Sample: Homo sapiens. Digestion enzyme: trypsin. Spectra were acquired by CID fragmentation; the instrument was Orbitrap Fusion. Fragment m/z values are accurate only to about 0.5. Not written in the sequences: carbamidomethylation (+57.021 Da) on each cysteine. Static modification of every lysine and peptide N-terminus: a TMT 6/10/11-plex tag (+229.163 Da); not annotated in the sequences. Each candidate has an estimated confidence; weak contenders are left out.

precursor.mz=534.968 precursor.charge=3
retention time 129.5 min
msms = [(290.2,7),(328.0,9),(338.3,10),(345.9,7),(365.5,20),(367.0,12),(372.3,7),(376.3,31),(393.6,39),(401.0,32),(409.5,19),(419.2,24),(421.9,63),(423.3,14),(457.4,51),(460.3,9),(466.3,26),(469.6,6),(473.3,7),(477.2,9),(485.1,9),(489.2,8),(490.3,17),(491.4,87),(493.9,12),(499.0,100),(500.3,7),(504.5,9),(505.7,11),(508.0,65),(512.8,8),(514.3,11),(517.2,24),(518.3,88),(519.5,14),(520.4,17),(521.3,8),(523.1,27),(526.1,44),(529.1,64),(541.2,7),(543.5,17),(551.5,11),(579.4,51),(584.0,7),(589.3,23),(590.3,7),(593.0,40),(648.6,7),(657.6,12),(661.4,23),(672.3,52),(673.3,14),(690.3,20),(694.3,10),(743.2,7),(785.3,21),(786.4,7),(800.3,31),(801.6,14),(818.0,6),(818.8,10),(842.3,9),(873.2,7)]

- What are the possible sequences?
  {"DLTLLGATAVEDR": "secure"}

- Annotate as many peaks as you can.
  290.2 y2, 419.2 y3, 518.3 y4, 589.3 y5, 690.3 y6, 345.9 y6++, 466.3 y9++, 523.1 y10++, 672.3 b4, 785.3 b5, 421.9 b6++, 457.4 b7++, 508.0 b8++, 543.5 b9++, 593.0 b10++, 657.6 b11++, 500.3 y4-H2O, 372.3 y7-H2O++, 541.2 b3-H2O, 499.0 b8-H2O++, 584.0 b10-H2O++, 529.1 prec-H2O+++, 519.5 y4 iso1, 590.3 y5 iso1, 673.3 b4 iso1, 786.4 b5 iso1

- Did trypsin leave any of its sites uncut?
  Count: 0.

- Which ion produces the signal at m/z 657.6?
  The peak at m/z 657.6 belongs to b11++, i.e. the first 11 residues (DLTLLGATAVE), charge 2+.